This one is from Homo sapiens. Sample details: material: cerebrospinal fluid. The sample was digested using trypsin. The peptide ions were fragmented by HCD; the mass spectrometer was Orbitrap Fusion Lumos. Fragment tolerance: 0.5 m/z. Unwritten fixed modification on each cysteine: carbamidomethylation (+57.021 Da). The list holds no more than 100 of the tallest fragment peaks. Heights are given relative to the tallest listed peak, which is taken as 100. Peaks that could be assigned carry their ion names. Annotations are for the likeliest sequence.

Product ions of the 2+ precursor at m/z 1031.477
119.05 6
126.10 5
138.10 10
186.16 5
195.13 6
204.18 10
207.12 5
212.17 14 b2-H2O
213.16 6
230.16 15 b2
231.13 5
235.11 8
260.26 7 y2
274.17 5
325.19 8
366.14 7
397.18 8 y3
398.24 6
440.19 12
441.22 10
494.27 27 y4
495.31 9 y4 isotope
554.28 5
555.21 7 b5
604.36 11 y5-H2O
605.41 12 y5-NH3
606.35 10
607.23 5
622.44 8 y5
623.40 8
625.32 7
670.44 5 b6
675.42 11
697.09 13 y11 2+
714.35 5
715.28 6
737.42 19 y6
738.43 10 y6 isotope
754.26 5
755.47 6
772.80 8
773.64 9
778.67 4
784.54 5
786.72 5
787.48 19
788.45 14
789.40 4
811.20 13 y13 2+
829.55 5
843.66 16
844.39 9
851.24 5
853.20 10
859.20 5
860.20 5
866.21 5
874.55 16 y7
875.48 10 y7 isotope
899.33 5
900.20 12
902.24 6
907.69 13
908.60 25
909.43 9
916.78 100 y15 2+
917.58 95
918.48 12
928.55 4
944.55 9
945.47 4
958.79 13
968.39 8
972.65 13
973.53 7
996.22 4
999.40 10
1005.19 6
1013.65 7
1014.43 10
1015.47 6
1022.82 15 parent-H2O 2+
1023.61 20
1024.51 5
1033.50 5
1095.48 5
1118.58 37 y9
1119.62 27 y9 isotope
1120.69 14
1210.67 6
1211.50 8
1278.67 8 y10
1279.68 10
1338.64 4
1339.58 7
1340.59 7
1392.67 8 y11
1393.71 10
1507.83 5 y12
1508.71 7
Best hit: TQPN[+0.9840]LDNCPFHDQPHLK - weak, 45%; alternatively TQPNLDN[+0.9840]CPFHDQPHLK - weak, 40%; alternatively none of these - very weak, 15%
Too few site-determining ions to place the modification firmly.
Precursor neutral mass: 2060.939 Da